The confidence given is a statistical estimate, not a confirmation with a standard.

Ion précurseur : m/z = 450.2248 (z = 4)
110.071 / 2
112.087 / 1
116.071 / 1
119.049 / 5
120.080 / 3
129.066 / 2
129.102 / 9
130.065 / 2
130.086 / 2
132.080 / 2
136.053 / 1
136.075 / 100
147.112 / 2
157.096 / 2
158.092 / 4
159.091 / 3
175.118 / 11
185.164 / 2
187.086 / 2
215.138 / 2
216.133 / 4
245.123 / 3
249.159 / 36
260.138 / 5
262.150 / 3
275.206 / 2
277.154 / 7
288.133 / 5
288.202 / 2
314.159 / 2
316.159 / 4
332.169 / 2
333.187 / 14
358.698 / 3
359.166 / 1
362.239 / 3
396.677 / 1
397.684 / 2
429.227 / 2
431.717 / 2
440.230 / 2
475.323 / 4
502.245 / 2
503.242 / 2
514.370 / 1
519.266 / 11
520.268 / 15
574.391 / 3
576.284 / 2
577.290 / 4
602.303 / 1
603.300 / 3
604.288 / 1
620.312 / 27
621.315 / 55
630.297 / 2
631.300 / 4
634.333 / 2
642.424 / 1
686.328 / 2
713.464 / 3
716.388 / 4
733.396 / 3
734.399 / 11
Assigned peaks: 147.112 [y1], 275.206 [y2], 362.239 [y3], 475.323 [y4], 574.391 [y5], 277.154 [b2], 129.102 [y1-18], 130.086 [y1-17], 249.159 [a2], 110.071 [immonium H], 136.075 [immonium Y]
Proposed sequence: LYDLHGDC[Carbamidomethyl]SYVLSKK - strong
Mods: carbamidomethylation on C8
Formula: C80H124N20O25S
Theoretical neutral mass: 1796.8767 Da
Error: -3.7 ppm
Backbone bonds with an ion: 6 of 14
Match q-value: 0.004
Protein match: Mucin-5B (MUC5B, Q9HC84)
Order not fixed by the main ion series: L1-Y2, D3-Y10

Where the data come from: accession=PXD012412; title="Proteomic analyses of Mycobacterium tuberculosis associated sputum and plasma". Species listed for the study: Mycobacterium tuberculosis and Homo sapiens. The sample was digested using trypsin. Fragment spectra were generated by HCD and measured on Q Exactive.